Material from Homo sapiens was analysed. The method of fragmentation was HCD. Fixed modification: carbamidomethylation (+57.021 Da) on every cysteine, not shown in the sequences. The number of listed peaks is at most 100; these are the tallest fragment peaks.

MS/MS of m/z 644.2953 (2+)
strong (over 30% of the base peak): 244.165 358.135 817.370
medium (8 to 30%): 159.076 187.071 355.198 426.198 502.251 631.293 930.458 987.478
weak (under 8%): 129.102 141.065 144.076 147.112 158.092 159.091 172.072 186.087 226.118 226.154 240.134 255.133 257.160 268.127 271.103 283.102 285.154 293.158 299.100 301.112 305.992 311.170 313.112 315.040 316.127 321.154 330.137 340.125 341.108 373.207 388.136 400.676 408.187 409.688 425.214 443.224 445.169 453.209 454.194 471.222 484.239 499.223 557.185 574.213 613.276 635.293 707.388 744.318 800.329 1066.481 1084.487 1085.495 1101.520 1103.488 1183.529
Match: N(deam)ANGIWEEEPK
How sure: 0.98
Backbone bonds with an ion: 9 of 10
Observed mass: 1286.576 Da
Order not fixed by the main ion series: N1-A2
Annotation: 817.370 [y6]; 358.135 [b4]; 244.165 [y2]; 987.478 [y8]; 631.293 [y5]; 159.076 [a2]; 187.071 [b2]; 502.251 [y4]; 930.458 [y7]; 355.198 [y3-H2O]; 172.072 [internal-NG]; 301.112 [b3]; 1101.520 [y9]; 285.154 [internal-NGI]; 574.213 [internal-WEEE]; 443.224 [a5]; 226.154 [y2-H2O]; 454.194 [b5-NH3]; 373.207 [y3]; 316.127 [internal-WE]; 159.091 [W immonium]; 186.087 [internal-AN]; 129.102 [y1-H2O]; 484.239 [y4-H2O]; 445.169 [internal-WEE]; 340.125 [b4-H2O]; 341.108 [b4-NH3]; 471.222 [b5]; 1084.487 [y9-NH3]; 400.676 [y6-NH3++]; 453.209 [b5-H2O]; 147.112 [y1]; 635.293 [precursor-H2O++]; 283.102 [b3-H2O]; 613.276 [y5-H2O]; 144.076 [internal-NG-CO]; 388.136 [internal-EEE]; 158.092 [internal-AN-CO]